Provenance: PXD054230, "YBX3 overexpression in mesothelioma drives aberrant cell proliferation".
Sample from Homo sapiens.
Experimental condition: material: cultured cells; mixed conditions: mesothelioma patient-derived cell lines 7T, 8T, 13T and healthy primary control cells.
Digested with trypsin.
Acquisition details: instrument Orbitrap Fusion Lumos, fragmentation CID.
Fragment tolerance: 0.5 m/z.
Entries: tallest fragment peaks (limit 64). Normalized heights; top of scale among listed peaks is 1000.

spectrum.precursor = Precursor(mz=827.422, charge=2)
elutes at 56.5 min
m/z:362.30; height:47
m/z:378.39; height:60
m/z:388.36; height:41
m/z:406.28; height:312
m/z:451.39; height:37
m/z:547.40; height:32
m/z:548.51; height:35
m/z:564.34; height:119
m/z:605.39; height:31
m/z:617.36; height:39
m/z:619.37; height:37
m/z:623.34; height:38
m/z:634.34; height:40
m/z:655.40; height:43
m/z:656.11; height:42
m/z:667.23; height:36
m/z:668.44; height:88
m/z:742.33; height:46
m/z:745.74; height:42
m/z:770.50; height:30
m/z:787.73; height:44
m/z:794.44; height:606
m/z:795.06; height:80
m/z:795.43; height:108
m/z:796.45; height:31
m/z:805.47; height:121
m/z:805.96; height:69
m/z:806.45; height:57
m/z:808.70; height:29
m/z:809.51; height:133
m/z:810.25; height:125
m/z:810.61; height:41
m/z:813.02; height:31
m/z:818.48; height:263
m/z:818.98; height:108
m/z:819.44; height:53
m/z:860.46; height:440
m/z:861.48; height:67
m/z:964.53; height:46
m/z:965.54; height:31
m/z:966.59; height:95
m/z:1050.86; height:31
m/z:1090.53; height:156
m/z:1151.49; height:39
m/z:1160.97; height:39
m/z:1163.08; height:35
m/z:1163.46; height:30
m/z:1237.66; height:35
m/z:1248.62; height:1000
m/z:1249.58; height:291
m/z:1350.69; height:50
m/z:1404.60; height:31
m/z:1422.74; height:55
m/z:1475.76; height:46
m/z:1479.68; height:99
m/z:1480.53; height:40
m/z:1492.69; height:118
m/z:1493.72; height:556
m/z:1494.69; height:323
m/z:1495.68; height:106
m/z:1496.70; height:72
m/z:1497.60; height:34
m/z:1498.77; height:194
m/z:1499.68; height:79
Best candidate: (tmtpro)-TPNQDTEFLER
Reliability: confident, 99%
Modifications: a TMTpro tag on the N-terminus
Calculated monoisotopic mass: 1652.8331 Da
Share of listed intensity explained: 50%
Cleavages seen: 8 of 10
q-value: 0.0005
Organism: Homo sapiens
Measured neutral mass: 1652.829 Da
Order not shown by the fragments: Q4-D5, T6-E7
Peak annotations: 1248.62 (y10); 794.44 (y6); 860.46 (b5); 406.28 (b1); 1249.58 (y10 isotope); 818.48 (precursor-H2O 2+); 1090.53 (b7); 564.34 (y4); 1479.68 (b10); 861.48 (b5 isotope); 378.39 (a1); 1350.69 (b9); 1480.53 (b10 isotope); 617.36 (b3); 1151.49 (y9); 1237.66 (b8); 547.40 (y4-NH3)